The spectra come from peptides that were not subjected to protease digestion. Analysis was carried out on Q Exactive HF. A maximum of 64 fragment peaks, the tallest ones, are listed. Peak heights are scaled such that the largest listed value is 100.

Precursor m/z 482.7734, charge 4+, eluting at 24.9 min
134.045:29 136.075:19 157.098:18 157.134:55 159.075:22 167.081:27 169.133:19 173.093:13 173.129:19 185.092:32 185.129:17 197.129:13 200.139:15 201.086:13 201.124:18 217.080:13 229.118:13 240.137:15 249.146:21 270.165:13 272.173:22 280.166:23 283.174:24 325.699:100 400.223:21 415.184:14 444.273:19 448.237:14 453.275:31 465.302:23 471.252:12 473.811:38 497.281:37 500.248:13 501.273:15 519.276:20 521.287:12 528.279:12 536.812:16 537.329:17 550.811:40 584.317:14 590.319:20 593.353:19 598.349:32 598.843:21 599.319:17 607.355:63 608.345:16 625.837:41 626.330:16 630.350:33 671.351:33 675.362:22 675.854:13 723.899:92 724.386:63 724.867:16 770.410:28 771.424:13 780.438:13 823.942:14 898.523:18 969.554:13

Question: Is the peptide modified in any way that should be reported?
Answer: No, none.

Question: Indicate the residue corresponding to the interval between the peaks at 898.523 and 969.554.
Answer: The spacing of 71.031 matches alanine (A), whose residue mass is 71.037.

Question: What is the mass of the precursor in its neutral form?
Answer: Applying (m/z − 1.00728) × 4 yields 1927.064 Da.

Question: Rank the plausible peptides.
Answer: ALPSLPVGSHAKVSSPQPR
Probability: 99%

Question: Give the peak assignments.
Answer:
157.134,a2
185.129,b2
249.146,y4++
272.173,y2
400.223,y3
497.281,y4
584.317,y5
625.837,y12++
671.351,y6
675.362,y13++
723.899,y14++
770.410,y7
771.424,y15-H2O++
780.438,y15++
823.942,y16++
898.523,y8
969.554,y9